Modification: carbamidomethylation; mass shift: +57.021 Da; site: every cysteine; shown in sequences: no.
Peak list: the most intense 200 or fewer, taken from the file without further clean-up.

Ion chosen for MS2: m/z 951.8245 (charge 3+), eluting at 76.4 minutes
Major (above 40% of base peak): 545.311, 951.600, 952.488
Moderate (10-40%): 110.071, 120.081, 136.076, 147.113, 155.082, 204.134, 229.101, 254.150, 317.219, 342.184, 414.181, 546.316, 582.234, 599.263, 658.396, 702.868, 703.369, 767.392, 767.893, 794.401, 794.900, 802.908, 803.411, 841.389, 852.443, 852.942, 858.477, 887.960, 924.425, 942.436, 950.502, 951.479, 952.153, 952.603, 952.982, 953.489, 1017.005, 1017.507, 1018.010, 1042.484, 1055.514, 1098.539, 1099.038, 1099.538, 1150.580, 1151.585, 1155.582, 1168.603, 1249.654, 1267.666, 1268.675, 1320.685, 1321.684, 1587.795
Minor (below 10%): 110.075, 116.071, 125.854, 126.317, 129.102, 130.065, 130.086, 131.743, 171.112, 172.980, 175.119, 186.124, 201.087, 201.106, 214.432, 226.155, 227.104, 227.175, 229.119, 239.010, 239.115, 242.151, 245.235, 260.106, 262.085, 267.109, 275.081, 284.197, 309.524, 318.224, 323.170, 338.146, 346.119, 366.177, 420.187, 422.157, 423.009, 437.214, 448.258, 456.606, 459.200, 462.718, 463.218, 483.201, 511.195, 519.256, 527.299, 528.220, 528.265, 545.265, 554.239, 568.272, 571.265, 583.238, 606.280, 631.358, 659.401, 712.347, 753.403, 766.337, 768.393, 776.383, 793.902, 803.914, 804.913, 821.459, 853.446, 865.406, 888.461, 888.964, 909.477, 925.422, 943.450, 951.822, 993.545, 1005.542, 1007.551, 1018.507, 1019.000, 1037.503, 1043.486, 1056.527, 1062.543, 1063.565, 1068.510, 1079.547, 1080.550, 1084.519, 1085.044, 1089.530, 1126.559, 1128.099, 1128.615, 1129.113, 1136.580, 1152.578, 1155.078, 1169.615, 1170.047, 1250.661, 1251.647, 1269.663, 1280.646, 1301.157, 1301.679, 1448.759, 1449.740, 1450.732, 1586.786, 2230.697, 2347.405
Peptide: PGVCNALETLLVHEAVAEEYLPMIGK
Confidence: 99%
Modifications: only the fixed ones | Formula: C127H205N31O39S2 | Monoisotopic mass: 2852.4452 Da | From protein: Gamma-glutamyl phosphate reductase (proA, A0A857DIY0) | Protein's organism: Dehalobacter restrictus | Neutral mass: 2852.452 Da | Order taken from the database: P1-G2
Fragment matches: 110.071 imm. H, 129.102 y1-H2O, 130.086 y1-NH3, 136.076 imm. Y, 147.113 y1, 155.082 b2, 171.112 internal-AV, 186.124 y2-H2O, 201.087 internal-EA, 201.106 internal-PM-CO, 204.134 y2, 226.155 a3, 227.175 internal-LL, 229.101 internal-PM, 239.115 internal-HE-CO, 242.151 internal-AVA, 254.150 b3, 260.106 internal-VC, 267.109 internal-HE, 275.081 internal-CN, 317.219 y3, 318.224 y3 13C, 338.146 internal-HEA, 342.184 internal-LPM, 346.119 internal-CNA, 366.177 internal-VHE, 414.181 b4, 422.157 internal-EEY, 437.214 internal-VHEA, 448.258 y4, 459.200 internal-CNAL, 511.195 b5-NH3, 528.220 b5, 545.311 y5, 546.316 y5 13C, 571.265 a6, 582.234 b6-NH3, 583.238 b6-NH3 13C, 599.263 b6, 658.396 y6, 659.401 y6 13C, 702.868 b13++, 703.369 b13++ 13C, 712.347 b7, 767.392 b14++, 767.893 b14++ 13C, 768.393 b14++ 13C2, 793.902 y14++, 794.401 b15-NH3++, 794.900 b15-NH3++ 13C, 802.908 b15++, 803.411 b15++ 13C, 803.914 b15++ 13C2, 821.459 y7, 841.389 b8, 852.443 b16++, 852.942 b16++ 13C, 853.446 b16++ 13C2, 887.960 b17++, 888.461 b17++ 13C, 888.964 b17++ 13C2, 924.425 b9-H2O, 925.422 b9-H2O 13C, 942.436 b9, 951.822 precursor+++, 952.153 precursor+++ 13C, 952.488 precursor+++ 13C2, 1017.005 b19++, 1017.507 b19++ 13C, 1018.010 b19++ 13C2, 1018.507 b19++ 13C3, 1037.503 b10-H2O, 1055.514 b10, 1079.547 y9, 1080.550 y9 13C, 1089.530 b20-H2O++, 1098.539 b20++, 1099.038 b20++ 13C, 1099.538 b20++ 13C2, 1128.099 y20++, 1150.580 y10, 1151.585 y10 13C, 1152.578 y10 13C2, 1155.078 b21++, 1155.582 b21++ 13C, 1168.603 b11, 1169.615 b11 13C, 1249.654 y11, 1250.661 y11 13C, 1267.666 b12, 1268.675 b12 13C, 1320.685 y12, 1321.684 y12 13C, 1449.740 y13, 1450.732 y13 13C, 1586.786 y14, 1587.795 b15-NH3

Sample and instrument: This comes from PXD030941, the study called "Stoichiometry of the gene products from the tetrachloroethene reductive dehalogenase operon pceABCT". Organism: Dehalobacter restrictus. Digest: trypsin. The spectra come from Orbitrap Exploris 480, and fragmentation was by HCD.